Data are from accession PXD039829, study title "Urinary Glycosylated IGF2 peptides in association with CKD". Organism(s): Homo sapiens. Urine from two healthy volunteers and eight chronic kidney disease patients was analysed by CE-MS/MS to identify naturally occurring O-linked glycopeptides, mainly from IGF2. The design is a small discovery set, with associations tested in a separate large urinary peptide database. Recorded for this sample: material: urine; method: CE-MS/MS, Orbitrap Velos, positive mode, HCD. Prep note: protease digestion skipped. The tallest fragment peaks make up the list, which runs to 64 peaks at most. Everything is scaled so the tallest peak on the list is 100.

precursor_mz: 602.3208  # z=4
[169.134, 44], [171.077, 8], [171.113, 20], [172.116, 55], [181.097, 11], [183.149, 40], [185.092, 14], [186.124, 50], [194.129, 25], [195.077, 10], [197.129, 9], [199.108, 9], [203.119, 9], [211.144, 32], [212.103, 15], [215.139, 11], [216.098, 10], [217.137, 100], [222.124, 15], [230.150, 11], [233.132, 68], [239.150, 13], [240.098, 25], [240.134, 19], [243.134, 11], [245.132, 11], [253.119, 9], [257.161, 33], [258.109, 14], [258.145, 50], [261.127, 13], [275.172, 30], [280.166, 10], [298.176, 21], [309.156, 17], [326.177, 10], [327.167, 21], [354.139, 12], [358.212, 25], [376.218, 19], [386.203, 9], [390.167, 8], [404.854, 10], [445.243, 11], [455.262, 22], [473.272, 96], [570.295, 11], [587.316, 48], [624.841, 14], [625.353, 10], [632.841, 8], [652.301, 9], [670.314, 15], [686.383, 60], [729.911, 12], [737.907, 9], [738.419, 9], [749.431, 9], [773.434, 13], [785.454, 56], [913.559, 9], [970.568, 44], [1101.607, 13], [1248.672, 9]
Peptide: M[+15.9949]IEQNTKSPLFMGKVVNPTQK 0.99
Mods: oxidation on M1
Chemical formula: C105H176N28O32S2
Share of listed intensity explained: 70%
Organism: Homo sapiens
Precursor neutral mass: 2405.254 Da
Residues the ladder does not order: M1-I2, Q4-K7, P9-L10, G13-K14, Q20-K21
Assignments: internal PT-CO at 171.113 | internal PT-H2O at 181.097 | internal PL-CO at 183.149 | internal SP at 185.092 | internal GK at 186.124 | b2-CH4SO+ at 197.129 | internal PT at 199.108 | internal PL at 211.144 | internal NP at 212.103 | internal IE-CO at 215.139 | internal NT at 216.098 | internal TK at 230.150 | a2+ at 233.132 | internal EQ-H2O at 240.098 | internal IE at 243.134 | y2-H2O+ at 257.161 | internal EQ at 258.109 | y2-NH3+ at 258.145 | b2+ at 261.127 | y2+ at 275.172 | internal SPL-H2O at 280.166 | internal SPL at 298.176 | internal PTQ-H2O at 309.156 | internal PTQ at 327.167 | y3-H2O+ at 358.212 | y3+ at 376.218 | b3+ at 390.167 | internal SPLF at 445.243 | y4-H2O+ at 455.262 | y4+ at 473.272 | y5-NH3+ at 570.295 | y5+ at 587.316 | y11++ at 624.841 | y6+ at 686.383 | y13++ at 729.911 | y14++ at 773.434 | y7+ at 785.454 | y9+ at 970.568 | y10+ at 1101.607 | y11+ at 1248.672